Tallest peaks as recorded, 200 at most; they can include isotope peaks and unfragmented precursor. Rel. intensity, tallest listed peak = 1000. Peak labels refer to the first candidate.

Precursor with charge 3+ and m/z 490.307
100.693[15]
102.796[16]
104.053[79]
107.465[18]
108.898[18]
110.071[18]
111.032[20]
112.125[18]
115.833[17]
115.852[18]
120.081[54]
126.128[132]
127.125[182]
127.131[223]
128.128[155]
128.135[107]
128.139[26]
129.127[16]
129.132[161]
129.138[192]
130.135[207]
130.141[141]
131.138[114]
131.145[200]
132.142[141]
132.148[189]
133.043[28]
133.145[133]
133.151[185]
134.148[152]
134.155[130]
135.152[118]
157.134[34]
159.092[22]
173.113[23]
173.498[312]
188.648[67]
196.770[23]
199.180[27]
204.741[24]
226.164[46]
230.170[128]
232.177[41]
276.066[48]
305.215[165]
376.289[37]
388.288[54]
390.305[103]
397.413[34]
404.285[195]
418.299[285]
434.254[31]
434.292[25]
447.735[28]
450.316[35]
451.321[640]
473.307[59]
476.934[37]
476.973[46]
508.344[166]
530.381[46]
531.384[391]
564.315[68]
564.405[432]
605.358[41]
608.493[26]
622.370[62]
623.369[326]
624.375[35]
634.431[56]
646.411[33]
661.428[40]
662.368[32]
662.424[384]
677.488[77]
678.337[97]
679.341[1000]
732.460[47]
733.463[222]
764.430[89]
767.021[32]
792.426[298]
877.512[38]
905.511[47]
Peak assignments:
  451.321 y1 +K(tmtpro)
  226.164 y1 2+
  564.405 y2 +L
  677.488 y3 +L
  404.285 b1 +(tmtpro)-V
  564.315 b2 +C(cam)
  679.341 b3 +D
  792.426 b4 +L
  905.511 b5 +L
  434.292 y1-NH3
  376.289 a1
  764.430 a4
  877.512 a5
  276.066 C(cam)D internal
  133.043 C(cam) immonium
  305.215 intact tag
  126.128 tag reporter
  127.125 tag reporter
  127.131 tag reporter
  128.128 tag reporter
  128.135 tag reporter
  128.139 tag reporter
  129.127 tag reporter
  129.132 tag reporter
  129.138 tag reporter
  130.135 tag reporter
  130.141 tag reporter
  131.138 tag reporter
  131.145 tag reporter
  132.142 tag reporter
  132.148 tag reporter
  133.145 tag reporter
  133.151 tag reporter
  134.148 tag reporter
  134.155 tag reporter
  135.152 tag reporter
Best candidate: (tmtpro)-VC(cam)DLLLK(tmtpro)
Match confidence: near certain
Runners-up: nothing close
Modifications: a TMTpro tag on the N-terminus, carbamidomethylation on C2 and a TMTpro tag on K7; Formula: C54[13C]14H119N11[15N]4O17S; Theoretical neutral mass: 1467.8980 Da; Intensity explained: 62%; Backbone bonds with an ion: 6 of 6; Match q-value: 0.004; Neutral mass: 1467.899 Da; Residues the ladder does not order: none

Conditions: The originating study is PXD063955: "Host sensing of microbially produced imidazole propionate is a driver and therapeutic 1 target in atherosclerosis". Source organism: Mus musculus. The protein sample was treated with trypsin for digestion. Recorded with HCD fragmentation (instrument: Orbitrap Fusion).